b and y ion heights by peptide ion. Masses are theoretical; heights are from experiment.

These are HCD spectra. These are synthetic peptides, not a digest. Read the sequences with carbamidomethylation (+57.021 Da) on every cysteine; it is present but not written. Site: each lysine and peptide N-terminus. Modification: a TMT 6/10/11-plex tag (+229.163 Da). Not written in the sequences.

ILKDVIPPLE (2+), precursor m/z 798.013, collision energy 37
[261.145,0.050] y(2)
[343.254,0.050] b(1)
[358.197,0.250] y(3)
[455.250,1.000] y(4)
[456.338,0.040] b(2)
[514.349,0.570] b(5) 2+
[570.891,0.540] b(6) 2+
[619.418,0.150] b(7) 2+
[724.486,0.010] b(9) 2+
[813.596,0.050] b(3)
[928.623,0.620] b(4)
[1027.692,0.460] b(5)
[1140.776,0.330] b(6)

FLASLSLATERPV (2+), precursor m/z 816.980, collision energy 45
[215.139,0.460] y(2)
[371.240,0.200] y(3)
[377.239,1.000] b(1)
[490.323,0.490] b(2)
[561.360,0.390] b(3)
[648.392,0.520] b(4)
[672.367,0.080] y(6)
[761.476,0.270] b(5)
[848.508,0.340] b(6)
[872.484,0.080] y(8)
[1072.600,0.090] y(10)
[1143.637,0.110] y(11)
[1256.721,0.080] y(12)

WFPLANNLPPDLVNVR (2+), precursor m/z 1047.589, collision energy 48
[175.119,0.410] y(1)
[274.187,0.100] y(2)
[416.250,1.000] b(1)
[487.299,0.070] y(4)
[563.318,0.480] b(2)
[600.383,0.570] y(5)
[660.371,0.040] b(3)
[715.410,0.040] y(6)
[773.455,0.100] b(4)
[812.462,0.040] y(7)
[844.492,0.050] b(5)
[909.515,0.140] y(8)
[958.535,0.030] b(6)
[1022.599,0.020] y(9)
[1072.578,0.030] b(7)
[1136.642,0.010] y(10)
[1531.859,0.010] y(14)

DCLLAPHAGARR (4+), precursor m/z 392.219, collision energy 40
[175.119,0.440] y(1)
[223.130,0.020] y(6) 3+
[255.481,0.010] y(7) 3+
[265.662,0.070] y(5) 2+
[334.191,0.320] y(6) 2+
[345.197,0.480] b(1)
[382.717,0.280] y(7) 2+
[418.236,0.090] y(8) 2+
[459.279,0.080] y(4)
[474.778,0.020] y(9) 2+
[505.228,1.000] b(2)
[530.316,0.170] y(5)
[531.320,0.050] y(10) 2+
[618.312,0.320] b(3)
[667.375,0.050] y(6)
[731.396,0.060] b(4)
[764.427,0.010] y(7)

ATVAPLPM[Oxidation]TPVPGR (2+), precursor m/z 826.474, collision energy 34
[175.119,0.090] y(1)
[301.207,0.380] b(1)
[329.193,0.220] y(3)
[402.255,0.450] b(2)
[428.262,0.010] y(4)
[435.729,0.020] y(8) 2+
[492.271,0.010] y(9) 2+
[501.323,0.640] b(3)
[525.314,0.270] y(5)
[572.361,1.000] b(4)
[576.316,0.010] y(11) 2+
[626.362,0.060] y(6)
[669.413,0.070] b(5)
[782.497,0.440] b(6)
[870.450,0.100] y(8)
[983.534,0.010] y(9)
[1026.586,0.010] b(8)
[1080.587,0.260] y(10)
[1127.633,0.030] b(9)
[1151.624,0.130] y(11)
[1250.693,0.050] y(12)
[1323.754,0.040] b(11)
[1351.740,0.070] y(13)
[1477.829,0.010] b(13)

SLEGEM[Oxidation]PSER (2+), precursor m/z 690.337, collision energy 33
[175.119,1.000] y(1)
[304.162,0.090] y(2)
[317.202,0.430] b(1)
[391.194,0.020] y(3)
[430.286,0.270] b(2)
[488.246,0.300] y(4)
[559.329,0.570] b(3)
[616.350,0.120] b(4)
[635.282,0.230] y(5)
[745.393,0.770] b(5)
[764.324,0.030] y(6)
[821.346,0.160] y(7)
[892.428,0.260] b(6)
[950.388,0.050] y(8)
[1205.556,0.070] b(9)

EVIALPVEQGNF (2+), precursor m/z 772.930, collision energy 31
[166.086,0.020] y(1)
[280.129,0.030] y(2)
[337.151,0.010] y(3)
[359.213,0.030] b(1)
[458.281,0.070] b(2)
[465.209,0.020] y(4)
[571.365,0.140] b(3)
[594.252,0.010] y(5)
[642.402,0.500] b(4)
[755.486,1.000] b(5)
[790.373,0.070] y(7)
[852.539,0.040] b(6)
[951.608,0.180] b(7)
[1080.650,0.110] b(8)
[1208.709,0.020] b(9)
[1265.730,0.010] b(10)